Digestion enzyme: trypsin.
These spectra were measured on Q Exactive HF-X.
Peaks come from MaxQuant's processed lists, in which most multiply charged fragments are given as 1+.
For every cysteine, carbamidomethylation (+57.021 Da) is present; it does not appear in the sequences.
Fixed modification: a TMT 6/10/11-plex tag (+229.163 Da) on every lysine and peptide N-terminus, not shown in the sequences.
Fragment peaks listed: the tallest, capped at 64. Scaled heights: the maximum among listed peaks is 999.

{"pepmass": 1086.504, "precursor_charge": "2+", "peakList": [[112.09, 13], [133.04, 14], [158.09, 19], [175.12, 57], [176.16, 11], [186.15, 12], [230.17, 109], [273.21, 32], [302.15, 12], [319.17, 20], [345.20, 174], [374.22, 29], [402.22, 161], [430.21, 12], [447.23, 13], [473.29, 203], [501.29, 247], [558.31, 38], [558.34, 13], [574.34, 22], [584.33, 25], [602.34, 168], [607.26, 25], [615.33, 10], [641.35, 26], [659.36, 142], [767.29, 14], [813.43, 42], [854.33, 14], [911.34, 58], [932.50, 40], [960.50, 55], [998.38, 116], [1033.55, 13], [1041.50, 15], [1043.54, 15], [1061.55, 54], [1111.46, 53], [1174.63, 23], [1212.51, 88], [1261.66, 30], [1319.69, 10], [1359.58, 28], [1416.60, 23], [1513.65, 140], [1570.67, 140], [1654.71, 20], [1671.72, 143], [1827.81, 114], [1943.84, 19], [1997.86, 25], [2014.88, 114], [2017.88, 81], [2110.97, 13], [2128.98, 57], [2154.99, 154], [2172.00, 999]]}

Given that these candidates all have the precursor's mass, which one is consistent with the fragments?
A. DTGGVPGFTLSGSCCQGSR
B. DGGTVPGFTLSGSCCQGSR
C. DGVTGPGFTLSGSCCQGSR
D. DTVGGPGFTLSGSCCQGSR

Which one? C, DGVTGPGFTLSGSCCQGSR. The number of matched b and y ions is 22 for A, 23 for B, 26 for C and 24 for D.

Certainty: 0.99
Peak annotations:
mz,ion
175.12,y1
319.17,y3
447.23,y4
607.26,y5
767.29,y6
854.33,y7
911.34,y8
998.38,y9
1111.46,y10
1212.51,y11
1359.58,y12
1416.60,y13
1513.65,y14
1570.67,y15
1671.72,y16
1827.81,y18
345.20,b1
402.22,b2
501.29,b3
602.34,b4
659.36,b5
813.43,b7
960.50,b8
1061.55,b9
1174.63,b10
1261.66,b11
158.09,y1-NH3
302.15,y3-NH3
430.21,y4-NH3
1654.71,y16-NH3
584.33,b4-H2O
641.35,b5-H2O
1043.54,b9-H2O
374.22,a2
473.29,a3
574.34,a4
932.50,a8
1033.55,a9
2172.00,precursor
112.09,imm R-NH3
133.04,imm C(cam)
230.17,tag ion